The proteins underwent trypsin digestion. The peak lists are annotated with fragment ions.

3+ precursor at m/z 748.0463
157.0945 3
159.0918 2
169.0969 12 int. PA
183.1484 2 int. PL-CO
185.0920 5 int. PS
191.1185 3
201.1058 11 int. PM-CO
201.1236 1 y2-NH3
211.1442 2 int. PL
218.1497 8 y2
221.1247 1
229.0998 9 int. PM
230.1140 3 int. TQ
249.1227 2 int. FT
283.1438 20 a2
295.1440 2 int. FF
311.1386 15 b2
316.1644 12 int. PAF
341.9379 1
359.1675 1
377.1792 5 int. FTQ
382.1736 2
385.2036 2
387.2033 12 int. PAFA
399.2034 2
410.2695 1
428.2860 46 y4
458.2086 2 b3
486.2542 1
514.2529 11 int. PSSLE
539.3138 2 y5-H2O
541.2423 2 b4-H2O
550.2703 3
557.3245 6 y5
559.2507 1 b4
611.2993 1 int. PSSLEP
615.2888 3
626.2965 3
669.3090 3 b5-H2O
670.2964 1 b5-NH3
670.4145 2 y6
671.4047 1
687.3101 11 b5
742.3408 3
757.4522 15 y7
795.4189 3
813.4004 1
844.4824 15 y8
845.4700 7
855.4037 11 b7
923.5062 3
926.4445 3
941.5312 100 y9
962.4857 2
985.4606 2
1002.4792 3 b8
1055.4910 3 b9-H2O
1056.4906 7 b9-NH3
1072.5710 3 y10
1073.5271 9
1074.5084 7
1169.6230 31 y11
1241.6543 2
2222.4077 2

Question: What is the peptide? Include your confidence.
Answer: YFFTQPAFAPMPSSLEPLAK
Estimated confidence: 99%

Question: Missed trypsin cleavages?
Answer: None.

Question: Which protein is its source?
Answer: Pseudouridine synthase I TruA alpha/beta domain-containing protein (SMACR_02466, A0A8S8ZTJ3), residues 311 to 330.

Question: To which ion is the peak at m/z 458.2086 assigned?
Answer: m/z 458.2086 is due to b3, that is, the first 3 residues (YFF), charge 1+.